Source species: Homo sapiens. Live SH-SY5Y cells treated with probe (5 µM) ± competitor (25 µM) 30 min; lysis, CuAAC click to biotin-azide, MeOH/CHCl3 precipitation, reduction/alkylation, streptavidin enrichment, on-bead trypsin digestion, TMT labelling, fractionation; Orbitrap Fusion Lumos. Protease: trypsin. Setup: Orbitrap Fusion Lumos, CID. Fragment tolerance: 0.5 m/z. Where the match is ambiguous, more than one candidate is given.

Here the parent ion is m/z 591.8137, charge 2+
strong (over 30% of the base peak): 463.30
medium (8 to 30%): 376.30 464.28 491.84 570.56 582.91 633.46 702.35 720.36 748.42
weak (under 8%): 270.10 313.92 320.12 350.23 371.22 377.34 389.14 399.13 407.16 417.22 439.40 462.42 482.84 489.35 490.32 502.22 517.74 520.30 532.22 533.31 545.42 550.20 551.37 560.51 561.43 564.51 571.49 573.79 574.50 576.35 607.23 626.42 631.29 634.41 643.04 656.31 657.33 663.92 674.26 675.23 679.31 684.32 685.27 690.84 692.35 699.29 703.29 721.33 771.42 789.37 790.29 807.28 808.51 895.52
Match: EASFDGISK(+229.16), 0.99
Mods: a TMT 6/10/11-plex tag on K9
Chemical formula: C49[13C]4H84N11[15N]O18
Theoretical neutral mass: 1181.6131 Da
Precursor error: -0.2 ppm
Explained intensity: 74%
Cleavages seen: 7 of 8
Taxon: Homo sapiens
Precursor neutral mass: 1181.613 Da
Residues whose order the peaks leave open: E1-A2
Assignments: 463.30 [y2] | 702.35 [b7-H2O] | 376.30 [y1] | 633.46 [y4] | 720.36 [b7] | 582.91 [precursor-H2O^2+] | 748.42 [y5] | 464.28 [y2 isotope] | 491.84 [y7^2+] | 532.22 [b5-H2O] | 789.37 [b8-H2O] | 550.20 [b5] | 576.35 [y3] | 807.28 [b8] | 703.29 [b7-H2O isotope] | 895.52 [y6] | 417.22 [b4-H2O] | 721.33 [b7 isotope] | 634.41 [y4 isotope] | 407.16 [a4] | 377.34 [y1 isotope] | 692.35 [a7] | 607.23 [b6] | 533.31 [b5-H2O isotope] | 551.37 [b5 isotope] | 790.29 [b8-H2O isotope]